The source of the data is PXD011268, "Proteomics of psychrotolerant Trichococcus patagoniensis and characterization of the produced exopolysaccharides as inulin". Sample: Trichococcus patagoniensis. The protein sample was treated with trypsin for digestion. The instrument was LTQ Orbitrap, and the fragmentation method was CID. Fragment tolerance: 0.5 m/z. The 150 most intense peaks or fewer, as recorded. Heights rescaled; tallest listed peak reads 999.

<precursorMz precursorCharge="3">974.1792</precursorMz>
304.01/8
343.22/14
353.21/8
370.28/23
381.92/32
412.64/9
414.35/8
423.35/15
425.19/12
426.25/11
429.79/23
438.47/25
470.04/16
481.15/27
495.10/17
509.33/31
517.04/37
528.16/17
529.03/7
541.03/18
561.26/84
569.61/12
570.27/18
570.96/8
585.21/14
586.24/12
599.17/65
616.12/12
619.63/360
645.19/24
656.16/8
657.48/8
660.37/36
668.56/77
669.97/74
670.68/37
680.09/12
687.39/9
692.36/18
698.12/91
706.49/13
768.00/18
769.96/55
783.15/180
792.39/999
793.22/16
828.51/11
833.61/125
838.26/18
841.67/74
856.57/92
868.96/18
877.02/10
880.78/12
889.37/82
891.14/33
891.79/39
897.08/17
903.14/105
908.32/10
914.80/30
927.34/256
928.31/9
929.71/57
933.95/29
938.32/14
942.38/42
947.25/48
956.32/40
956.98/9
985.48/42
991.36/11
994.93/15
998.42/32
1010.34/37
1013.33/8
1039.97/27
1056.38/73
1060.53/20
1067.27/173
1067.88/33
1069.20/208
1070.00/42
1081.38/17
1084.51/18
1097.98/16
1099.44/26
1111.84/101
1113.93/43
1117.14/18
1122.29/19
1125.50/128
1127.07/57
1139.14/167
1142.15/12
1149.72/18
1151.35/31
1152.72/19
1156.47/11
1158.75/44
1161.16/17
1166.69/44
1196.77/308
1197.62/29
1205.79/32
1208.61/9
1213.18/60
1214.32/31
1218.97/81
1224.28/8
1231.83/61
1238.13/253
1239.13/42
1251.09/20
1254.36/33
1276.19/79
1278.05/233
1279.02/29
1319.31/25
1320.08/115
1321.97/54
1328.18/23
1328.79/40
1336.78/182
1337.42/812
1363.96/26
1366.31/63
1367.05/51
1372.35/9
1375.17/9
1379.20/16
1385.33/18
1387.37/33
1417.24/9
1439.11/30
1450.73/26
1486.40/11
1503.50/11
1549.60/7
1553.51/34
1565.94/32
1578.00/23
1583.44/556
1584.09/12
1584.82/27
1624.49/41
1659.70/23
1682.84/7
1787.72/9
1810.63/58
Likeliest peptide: QGAIAAGEPMNVVVPTGNFGNILAAYFAK, probability 0.99
Calculated monoisotopic mass: 2919.4953 Da
Error: +7.0 ppm
Matched intensity: 52%
Taxon: Trichococcus patagoniensis
Precursor neutral mass: 2919.516 Da
Residues whose order the peaks leave open: Q1-E8, P9-V12, P15-F19, N21-I22, L23-A24, Y26-K29
Labelled peaks: y5 (599.17), b13++ (619.63), b8 (698.12), y7 (783.15), y15++ (792.39), y16++ (841.67), y17++ (891.14), b19++ (927.34), y9 (1010.34), y10 (1067.27), b22++ (1069.20), y21++ (1111.84), b12 (1139.14), b25++ (1196.77), b13 (1238.13), b13 13C (1239.13), b14 (1337.42), y15 (1583.44)